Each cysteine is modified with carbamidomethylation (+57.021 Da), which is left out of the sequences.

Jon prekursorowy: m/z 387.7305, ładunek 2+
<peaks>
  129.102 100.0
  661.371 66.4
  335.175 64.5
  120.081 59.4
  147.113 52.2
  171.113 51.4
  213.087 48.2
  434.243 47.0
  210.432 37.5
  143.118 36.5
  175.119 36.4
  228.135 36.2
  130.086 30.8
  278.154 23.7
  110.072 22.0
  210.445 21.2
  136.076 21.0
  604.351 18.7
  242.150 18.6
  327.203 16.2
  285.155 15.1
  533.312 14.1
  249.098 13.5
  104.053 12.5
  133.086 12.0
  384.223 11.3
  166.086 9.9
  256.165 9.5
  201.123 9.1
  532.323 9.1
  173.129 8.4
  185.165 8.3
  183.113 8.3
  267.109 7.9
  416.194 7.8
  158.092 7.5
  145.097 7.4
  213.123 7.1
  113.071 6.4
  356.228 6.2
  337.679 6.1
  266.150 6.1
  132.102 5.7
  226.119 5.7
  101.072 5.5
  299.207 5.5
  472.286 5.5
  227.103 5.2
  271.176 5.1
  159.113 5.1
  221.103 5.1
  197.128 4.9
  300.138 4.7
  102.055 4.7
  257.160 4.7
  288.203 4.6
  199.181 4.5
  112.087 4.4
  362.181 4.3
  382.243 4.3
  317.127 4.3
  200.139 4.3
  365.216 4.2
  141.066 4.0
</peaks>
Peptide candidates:
1) LGAVVGMK	0.99
Modified residues: none
Calculated monoisotopic mass: 773.4469 Da
Share of listed intensity explained: 54%
Cleavages seen: 7 of 7
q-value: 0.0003
Neutral mass: 773.446 Da
Order not shown by the fragments: none
Interpreted peaks: {"immonium M": 104.053, "y1-H2O+": 129.102, "y1-NH3+": 130.086, "a2+": 143.118, "y1+": 147.113, "b2+": 171.113, "int. GAV": 228.135, "b3+": 242.150, "int. VVG": 256.165, "y2+": 278.154, "int. GAVV": 327.203, "y3+": 335.175, "y4+": 434.243, "y5+": 533.312, "y6+": 604.351, "y7+": 661.371}

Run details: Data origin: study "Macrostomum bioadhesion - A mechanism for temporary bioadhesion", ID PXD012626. The sample material stems from Macrostomum lignano. Sample details: strain: DV1. Proteins were subjected to digestion with trypsin. For these measurements the instrument was Q Exactive and fragmentation was done by HCD.